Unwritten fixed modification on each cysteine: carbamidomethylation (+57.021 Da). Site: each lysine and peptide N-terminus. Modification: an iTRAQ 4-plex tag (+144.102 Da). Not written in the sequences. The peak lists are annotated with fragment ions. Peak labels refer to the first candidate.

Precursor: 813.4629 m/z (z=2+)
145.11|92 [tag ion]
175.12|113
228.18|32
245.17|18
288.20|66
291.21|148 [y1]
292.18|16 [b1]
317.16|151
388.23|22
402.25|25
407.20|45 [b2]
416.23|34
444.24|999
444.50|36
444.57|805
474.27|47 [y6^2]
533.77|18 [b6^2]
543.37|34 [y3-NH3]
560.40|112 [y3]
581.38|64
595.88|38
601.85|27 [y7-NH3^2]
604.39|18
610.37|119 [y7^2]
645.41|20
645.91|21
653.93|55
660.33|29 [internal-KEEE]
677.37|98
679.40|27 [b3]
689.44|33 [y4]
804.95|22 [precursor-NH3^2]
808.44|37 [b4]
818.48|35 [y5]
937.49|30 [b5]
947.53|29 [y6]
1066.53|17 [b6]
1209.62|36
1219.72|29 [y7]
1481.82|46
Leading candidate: FDKEEEIRK, probability 0.99
Formula: C64[13C]9H120N17[15N]3O21 | Theoretical neutral mass: 1624.9150 Da | Precursor error: -2.3 ppm | Explained intensity: 26% | Cleavages seen: 7 of 8 | Source protein: Stalled ribosome sensor GCN1 (GCN1, Q92616) | Taxon: Homo sapiens | Order not shown by the fragments: I7-R8

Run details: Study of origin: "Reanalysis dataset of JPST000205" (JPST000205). The sample comes from Homo sapiens. iTRAQ 4-plex labelled peptides from HCT116 clones, SCX fractionation, reversed-phase LC-MS/MS on LTQ Orbitrap Velos with HCD (and CID) fragmentation. Proteins were cut into peptides with trypsin. Data were collected on LTQ Orbitrap Velos.